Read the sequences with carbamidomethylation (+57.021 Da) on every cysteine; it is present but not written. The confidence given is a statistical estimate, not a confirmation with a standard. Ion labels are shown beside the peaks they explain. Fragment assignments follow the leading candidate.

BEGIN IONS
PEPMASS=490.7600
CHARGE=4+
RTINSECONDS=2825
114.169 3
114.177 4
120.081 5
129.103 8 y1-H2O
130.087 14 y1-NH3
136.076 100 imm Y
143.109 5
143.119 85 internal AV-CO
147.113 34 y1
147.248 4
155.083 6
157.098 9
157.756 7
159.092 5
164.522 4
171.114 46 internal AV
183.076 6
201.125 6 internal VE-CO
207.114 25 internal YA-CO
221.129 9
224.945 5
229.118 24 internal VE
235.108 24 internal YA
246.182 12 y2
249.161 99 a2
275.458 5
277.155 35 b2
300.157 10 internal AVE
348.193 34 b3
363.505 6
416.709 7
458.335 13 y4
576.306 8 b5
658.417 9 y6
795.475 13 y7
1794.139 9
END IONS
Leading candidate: IYAVEASTMAQHAEVLVK
ID confidence: high, 90%
Calculated monoisotopic mass: 1959.0135 Da
Precursor mass error: -1.4 ppm
Matched intensity: 85%
Species: Homo sapiens

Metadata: The sample was obtained from Homo sapiens. Proteolysis: trypsin. Fragmentation method: HCD.